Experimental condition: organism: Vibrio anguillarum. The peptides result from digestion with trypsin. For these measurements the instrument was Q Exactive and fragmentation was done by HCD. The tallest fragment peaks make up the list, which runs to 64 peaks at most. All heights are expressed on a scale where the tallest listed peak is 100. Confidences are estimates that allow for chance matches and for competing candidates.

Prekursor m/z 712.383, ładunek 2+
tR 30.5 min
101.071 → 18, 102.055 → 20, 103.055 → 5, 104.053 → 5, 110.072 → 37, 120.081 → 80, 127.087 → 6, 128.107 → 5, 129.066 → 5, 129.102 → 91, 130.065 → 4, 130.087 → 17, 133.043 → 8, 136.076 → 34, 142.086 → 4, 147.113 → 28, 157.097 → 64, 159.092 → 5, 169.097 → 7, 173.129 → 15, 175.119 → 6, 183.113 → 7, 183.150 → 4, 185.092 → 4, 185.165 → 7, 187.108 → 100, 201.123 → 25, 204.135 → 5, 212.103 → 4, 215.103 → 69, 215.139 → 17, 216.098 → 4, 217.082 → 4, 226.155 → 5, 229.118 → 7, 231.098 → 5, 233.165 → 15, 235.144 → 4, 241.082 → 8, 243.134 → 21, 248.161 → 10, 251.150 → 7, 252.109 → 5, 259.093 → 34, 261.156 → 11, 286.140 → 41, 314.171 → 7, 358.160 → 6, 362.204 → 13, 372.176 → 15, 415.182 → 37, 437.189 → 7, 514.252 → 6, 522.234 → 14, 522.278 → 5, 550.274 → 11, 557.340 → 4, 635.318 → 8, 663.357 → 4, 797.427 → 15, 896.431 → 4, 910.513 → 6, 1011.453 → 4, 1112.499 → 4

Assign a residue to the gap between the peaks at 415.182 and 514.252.
Between the peaks lies a gap of 99.070, matching valine (V), for which the residue mass is 99.068.

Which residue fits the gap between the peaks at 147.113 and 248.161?
The residue mass of threonine (T) is 101.048, which matches the gap of 101.048.

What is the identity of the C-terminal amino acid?
K, that is, lysine.

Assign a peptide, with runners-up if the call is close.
{"[Carbamyl]-LEEVIGQNHITK": "90%"}

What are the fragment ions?
- 129.10: a1
- 157.10: b1
- 286.14: b2
- 110.07: immonium H
- 415.18: b3
- 147.11: y1
- 102.06: immonium E
- 101.07: immonium Q
- 130.09: y1-17
- 797.43: y7
- 248.16: y2
- 437.19: GQNH internal
- 910.51: y8
- 358.16: EEV internal
- 514.25: b4